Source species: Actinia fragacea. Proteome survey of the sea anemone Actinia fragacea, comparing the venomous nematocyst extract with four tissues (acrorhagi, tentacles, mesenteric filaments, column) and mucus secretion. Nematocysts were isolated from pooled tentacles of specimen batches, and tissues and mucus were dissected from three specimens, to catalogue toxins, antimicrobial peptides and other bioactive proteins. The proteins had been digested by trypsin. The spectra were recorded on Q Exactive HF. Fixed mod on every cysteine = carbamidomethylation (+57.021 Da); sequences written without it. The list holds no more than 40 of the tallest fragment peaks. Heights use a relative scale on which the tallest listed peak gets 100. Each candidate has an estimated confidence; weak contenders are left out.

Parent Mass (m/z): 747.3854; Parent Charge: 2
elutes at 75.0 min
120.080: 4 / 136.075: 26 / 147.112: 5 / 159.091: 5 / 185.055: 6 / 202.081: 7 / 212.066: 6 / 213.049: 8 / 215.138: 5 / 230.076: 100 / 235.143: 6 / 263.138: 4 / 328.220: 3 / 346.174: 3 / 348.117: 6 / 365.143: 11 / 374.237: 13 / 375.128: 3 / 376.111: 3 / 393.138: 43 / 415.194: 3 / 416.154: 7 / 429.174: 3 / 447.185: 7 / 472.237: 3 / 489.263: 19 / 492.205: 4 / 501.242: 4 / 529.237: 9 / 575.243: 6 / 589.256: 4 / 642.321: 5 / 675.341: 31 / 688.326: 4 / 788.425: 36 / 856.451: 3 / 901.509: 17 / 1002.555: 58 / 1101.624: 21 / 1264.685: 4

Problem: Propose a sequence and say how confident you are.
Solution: DNYVTILWDNIK 99%

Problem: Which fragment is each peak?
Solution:
230.076 b(2)
1002.555 y(8)
393.138 b(3)
788.425 y(6)
675.341 y(5)
136.075 imm Y
1101.624 y(9)
489.263 y(4)
901.509 y(7)
374.237 y(3)
365.143 a(3)
529.237 int. LWDN
213.049 b(2)-17
202.081 a(2)
416.154 int. WDN
575.243 b(5)-18
235.143 int. YV-28
212.066 b(2)-18
147.112 y(1)
215.138 int. TI
159.091 imm W
1264.685 y(10)
492.205 b(4)
263.138 int. YV
688.326 b(6)-18
328.220 int. TIL
415.194 int. LWD
376.111 b(3)-17
472.237 y(4)-17
375.128 b(3)-18

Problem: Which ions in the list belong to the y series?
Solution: y1, y3, y4, y5, y6, y7, y8, y9 and y10.